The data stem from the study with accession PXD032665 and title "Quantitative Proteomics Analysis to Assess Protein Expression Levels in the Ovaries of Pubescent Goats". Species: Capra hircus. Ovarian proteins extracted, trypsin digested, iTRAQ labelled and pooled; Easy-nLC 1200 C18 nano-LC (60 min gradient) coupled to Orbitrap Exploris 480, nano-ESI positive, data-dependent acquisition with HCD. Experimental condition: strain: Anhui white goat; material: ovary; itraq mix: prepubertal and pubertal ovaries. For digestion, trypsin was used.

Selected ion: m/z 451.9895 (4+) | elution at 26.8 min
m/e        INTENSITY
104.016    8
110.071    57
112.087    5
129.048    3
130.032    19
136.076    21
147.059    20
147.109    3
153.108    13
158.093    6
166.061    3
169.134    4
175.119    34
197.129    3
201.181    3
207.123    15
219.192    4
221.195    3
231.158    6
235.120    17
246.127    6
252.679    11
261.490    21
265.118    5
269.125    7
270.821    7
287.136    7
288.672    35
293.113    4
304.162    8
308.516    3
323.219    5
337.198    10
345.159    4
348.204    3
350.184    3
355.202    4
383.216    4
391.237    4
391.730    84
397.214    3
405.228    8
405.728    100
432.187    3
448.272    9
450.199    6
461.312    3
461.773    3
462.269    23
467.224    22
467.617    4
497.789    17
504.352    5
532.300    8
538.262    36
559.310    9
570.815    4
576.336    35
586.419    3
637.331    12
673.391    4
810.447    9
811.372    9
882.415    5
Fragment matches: {"y1 +R": 175.119, "y2 +E": 304.162, "y3 +Y": 467.224, "y4 +A": 538.262, "y5 +V": 637.331, "y6 +C[+71.0371]": 811.372, "y7 +A": 882.415, "b1 +[+304.2054]-R": 461.312, "b1²⁺": 231.158, "b2 +D": 576.336, "b2²⁺": 288.672, "b3 +P": 673.391, "b3²⁺": 337.198, "b4 +H": 810.447, "b4²⁺": 405.728, "b4³⁺": 270.821, "b5²⁺ +L": 462.269, "b5³⁺": 308.516, "b6²⁺ +A": 497.789, "y1-NH3": 158.093, "y2-NH3": 287.136, "y3-NH3": 450.199, "b2-NH3": 559.310, "b4-NH3²⁺": 397.214, "int PH-CO": 207.123, "int PH": 235.120, "int YE-CO": 265.118, "int YE": 293.113, "int AC[+71.0371]V": 345.159, "int PHL": 348.204, "imm(H)": 110.071, "imm(R-NH3)": 112.087, "imm(Y)": 136.076}
Assignment: [+304.2054]-RDPHLAC[+71.0371]VAYER [highly likely]
PTMs: an iTRAQ 8-plex tag on the N-terminus and propionamide on C7
Chemical formula: C71[13C]7H125N24[15N]O22S
Calculated mass: 1803.9357 Da
Share of listed intensity explained: 66%
Backbone bonds with an ion: 11 of 11
Neutral mass: 1803.929 Da